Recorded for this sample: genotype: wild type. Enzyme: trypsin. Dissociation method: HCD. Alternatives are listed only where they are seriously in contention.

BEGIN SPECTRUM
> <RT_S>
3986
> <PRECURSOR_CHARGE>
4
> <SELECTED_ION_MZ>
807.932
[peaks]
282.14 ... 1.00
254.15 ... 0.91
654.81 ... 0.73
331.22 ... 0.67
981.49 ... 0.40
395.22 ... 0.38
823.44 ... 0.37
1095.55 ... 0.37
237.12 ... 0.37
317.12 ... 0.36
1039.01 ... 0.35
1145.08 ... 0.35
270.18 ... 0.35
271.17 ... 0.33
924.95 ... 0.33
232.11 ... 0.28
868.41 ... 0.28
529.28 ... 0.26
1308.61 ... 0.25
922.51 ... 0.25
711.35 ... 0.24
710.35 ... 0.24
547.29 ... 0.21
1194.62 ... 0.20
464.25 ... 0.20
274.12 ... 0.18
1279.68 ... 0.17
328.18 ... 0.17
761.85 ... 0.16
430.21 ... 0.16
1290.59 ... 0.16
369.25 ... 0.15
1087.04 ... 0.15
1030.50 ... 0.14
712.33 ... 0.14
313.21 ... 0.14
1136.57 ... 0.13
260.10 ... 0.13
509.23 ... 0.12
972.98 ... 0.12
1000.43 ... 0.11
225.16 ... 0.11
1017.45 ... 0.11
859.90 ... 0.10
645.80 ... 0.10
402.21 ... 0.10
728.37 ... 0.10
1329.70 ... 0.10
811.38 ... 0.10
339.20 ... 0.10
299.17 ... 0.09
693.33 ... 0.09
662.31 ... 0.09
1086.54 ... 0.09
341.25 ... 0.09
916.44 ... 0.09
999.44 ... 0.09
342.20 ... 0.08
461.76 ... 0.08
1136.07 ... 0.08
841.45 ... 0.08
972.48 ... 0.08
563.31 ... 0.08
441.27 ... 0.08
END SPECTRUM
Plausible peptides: {"(cam)-QILC(cam)VGLVVLDIINVVDKYPEEDTDRR": "50%"}
Marked peaks: 232.11 [internal C(cam)V-CO] | 260.10 [internal C(cam)V] | 270.18 [internal VGL] | 271.17 [a2] | 274.12 [internal LC(cam)] | 282.14 [b2-NH3] | 299.17 [b2] | 313.21 [y2-H2O] | 317.12 [internal C(cam)VG] | 328.18 [internal VLD] | 331.22 [y2] | 342.20 [internal LDI] | 369.25 [internal VGLV] | 395.22 [b3-NH3] | 430.21 [internal LC(cam)VG] | 441.27 [internal VLDI] | 509.23 [y8++] | 529.28 [y4-H2O] | 547.29 [y4] | 645.80 [y10-H2O++] | 654.81 [y10++] | 662.31 [y5] | 710.35 [b6-H2O] | 711.35 [b6-NH3] | 728.37 [b6] | 761.85 [y12++] | 811.38 [y13++] | 823.44 [b7-H2O] | 841.45 [b7] | 859.90 [y14-NH3++] | 868.41 [y14++] | 916.44 [y15-NH3++] | 922.51 [b8-H2O] | 924.95 [y15++] | 972.48 [y16-H2O++] | 972.98 [y16-NH3++] | 981.49 [y16++] | 999.44 [y8-H2O] | 1000.43 [y8-NH3] | 1017.45 [y8] | 1030.50 [y17-NH3++] | 1039.01 [y17++] | 1086.54 [y18-H2O++] | 1087.04 [y18-NH3++] | 1095.55 [y18++] | 1136.07 [y19-H2O++] | 1136.57 [y19-NH3++] | 1145.08 [y19++] | 1194.62 [y20++] | 1279.68 [y22++] | 1290.59 [y10-H2O] | 1308.61 [y10]